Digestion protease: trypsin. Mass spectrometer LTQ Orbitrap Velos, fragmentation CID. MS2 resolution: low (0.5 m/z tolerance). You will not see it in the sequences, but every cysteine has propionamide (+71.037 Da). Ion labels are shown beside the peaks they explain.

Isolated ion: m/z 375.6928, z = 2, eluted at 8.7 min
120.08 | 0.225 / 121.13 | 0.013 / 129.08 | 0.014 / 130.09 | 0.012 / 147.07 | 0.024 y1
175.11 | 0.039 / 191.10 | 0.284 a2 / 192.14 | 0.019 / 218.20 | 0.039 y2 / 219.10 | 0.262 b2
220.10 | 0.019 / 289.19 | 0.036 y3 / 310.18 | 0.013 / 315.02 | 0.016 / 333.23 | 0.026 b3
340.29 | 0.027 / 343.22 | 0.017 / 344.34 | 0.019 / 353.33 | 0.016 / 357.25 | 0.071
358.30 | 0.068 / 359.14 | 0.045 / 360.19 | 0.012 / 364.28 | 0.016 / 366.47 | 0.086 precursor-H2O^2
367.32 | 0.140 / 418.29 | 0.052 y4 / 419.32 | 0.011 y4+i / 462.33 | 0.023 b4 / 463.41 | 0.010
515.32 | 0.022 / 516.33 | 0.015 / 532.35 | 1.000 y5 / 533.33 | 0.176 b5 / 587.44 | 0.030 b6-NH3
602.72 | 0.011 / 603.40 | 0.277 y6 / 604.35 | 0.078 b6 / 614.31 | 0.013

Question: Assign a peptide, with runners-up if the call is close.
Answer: FANEAAK (99%)